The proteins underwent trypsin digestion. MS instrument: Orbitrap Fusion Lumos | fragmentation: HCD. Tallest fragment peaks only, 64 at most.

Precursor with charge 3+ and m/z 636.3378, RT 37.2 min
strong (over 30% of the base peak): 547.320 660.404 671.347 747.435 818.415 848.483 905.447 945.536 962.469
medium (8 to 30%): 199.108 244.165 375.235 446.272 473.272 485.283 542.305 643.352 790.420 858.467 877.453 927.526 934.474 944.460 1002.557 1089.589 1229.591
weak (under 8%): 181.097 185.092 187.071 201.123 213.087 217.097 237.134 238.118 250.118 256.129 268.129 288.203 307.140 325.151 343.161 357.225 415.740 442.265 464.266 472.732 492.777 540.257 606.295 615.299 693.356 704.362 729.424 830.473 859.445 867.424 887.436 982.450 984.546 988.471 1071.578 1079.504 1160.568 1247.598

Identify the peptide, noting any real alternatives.
1. RSLQGEFSGPTSITASLR - very high

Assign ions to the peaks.
547.320 is y5; 962.469 is b9; 671.347 is b6; 747.435 is y7; 945.536 is y9; 660.404 is y6; 905.447 is b8; 848.483 is y8; 818.415 is b7; 446.272 is y4; 485.283 is b4; 1002.557 is y10; 473.272 is y9 2+; 1089.589 is y11; 934.474 is a9; 542.305 is b5; 375.235 is y3; 877.453 is a8; 790.420 is a7; 1229.591 is b12-H2O; 643.352 is a6; 199.108 is int PT; 944.460 is b9-H2O; 927.526 is y9-H2O; 615.299 is b12-H2O 2+; 984.546 is y10-H2O; 357.225 is b3; 887.436 is b8-H2O; 1071.578 is y11-H2O; 415.740 is y8-H2O 2+; 1247.598 is b12; 238.118 is int GPT-H2O; 181.097 is int PT-H2O; 464.266 is y9-H2O 2+; 201.123 is int SL; 492.777 is y10-H2O 2+; 187.071 is int GE; 472.732 is b9-H2O 2+; 256.129 is int GPT; 830.473 is y8-H2O; 1160.568 is b11; 343.161 is int SGPT; 288.203 is y2; 729.424 is y7-H2O